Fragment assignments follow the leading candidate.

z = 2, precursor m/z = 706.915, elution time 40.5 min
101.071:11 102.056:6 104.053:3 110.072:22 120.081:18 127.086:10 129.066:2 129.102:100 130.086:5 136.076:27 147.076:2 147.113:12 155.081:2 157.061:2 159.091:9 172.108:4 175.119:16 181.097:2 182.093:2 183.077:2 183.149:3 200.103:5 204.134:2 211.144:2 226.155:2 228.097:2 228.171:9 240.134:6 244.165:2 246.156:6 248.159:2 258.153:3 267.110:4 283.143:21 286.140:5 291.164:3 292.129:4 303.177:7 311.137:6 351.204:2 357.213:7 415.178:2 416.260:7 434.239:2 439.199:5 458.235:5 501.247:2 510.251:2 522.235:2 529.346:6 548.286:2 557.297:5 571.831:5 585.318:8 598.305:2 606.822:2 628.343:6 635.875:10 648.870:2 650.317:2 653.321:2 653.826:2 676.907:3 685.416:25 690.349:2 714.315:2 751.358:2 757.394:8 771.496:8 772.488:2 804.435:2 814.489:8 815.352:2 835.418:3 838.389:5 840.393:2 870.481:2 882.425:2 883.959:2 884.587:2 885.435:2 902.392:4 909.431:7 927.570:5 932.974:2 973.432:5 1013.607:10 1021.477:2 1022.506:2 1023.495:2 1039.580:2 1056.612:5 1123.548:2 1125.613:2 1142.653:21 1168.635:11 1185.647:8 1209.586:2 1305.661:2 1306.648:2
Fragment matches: y1 175.119 | y2 303.177 | y3 416.260 | y4 529.346 | y6 814.489 | y7 927.570 | y8 1056.612 | y9 1185.647 | b2 228.171 | b3 357.213 | y8-17 1039.580 | y9-17 1168.635 | y10-17^2+ 648.870 | b2-17 211.144 | b5-18^2+ 291.164 | immonium Q 101.071 | immonium E 102.056
Assignment: VKEEINK[Carbamyl]IIQR
Confidence in the match: strong
Modifications: carbamylation on K7
Molecular formula: C61H109N19O19
Intensity explained: 19%
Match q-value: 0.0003
Source protein: K Homology domain-containing protein (DPMN_150610, A0A9D4FE32)
Stretches of unproven order: V1-K2, N6-K7

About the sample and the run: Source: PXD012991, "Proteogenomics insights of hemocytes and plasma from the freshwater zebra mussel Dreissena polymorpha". Organism of origin: Dreissena polymorpha. The protease here was trypsin. Spectra were acquired on Q Exactive.